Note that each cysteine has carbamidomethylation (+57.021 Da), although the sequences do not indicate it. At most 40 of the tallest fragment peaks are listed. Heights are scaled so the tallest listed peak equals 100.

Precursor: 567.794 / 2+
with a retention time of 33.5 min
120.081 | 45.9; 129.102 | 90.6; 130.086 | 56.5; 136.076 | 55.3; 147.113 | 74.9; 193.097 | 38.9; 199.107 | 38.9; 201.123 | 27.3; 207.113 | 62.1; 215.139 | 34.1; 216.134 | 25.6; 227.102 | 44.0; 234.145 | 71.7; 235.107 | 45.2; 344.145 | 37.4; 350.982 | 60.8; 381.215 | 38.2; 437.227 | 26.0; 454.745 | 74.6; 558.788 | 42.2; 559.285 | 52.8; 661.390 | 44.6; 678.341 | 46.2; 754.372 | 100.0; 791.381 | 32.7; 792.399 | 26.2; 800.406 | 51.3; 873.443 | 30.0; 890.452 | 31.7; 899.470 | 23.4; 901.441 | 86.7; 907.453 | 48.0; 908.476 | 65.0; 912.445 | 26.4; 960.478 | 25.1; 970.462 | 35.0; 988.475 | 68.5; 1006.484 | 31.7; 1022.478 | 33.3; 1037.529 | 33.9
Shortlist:
#1 PELREEFSK	0.99
PTMs: none
Explained intensity: 64%
Bond coverage: 5 of 8
Residues whose order the peaks leave open: L3-E6
Annotation: {"Imm-F": 120.081, "y(1)-H2O": 129.102, "y(1)-NH3": 130.086, "y(1)": 147.113, "a(2)": 199.107, "int FS-CO": 207.113, "y(2)-H2O": 216.134, "b(2)": 227.102, "y(2)": 234.145, "int FS": 235.107, "y(3)": 381.215, "y(7)^2+": 454.745, "prec-H2O^2+": 558.788, "prec-NH3^2+": 559.285, "b(6)": 754.372, "a(7)": 873.443, "b(7)": 901.441, "y(7)": 908.476, "a(8)": 960.478, "b(8)-H2O": 970.462, "b(8)": 988.475, "y(8)": 1037.529}

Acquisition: Sample organism: Homo sapiens. Which fragmentation method? HCD.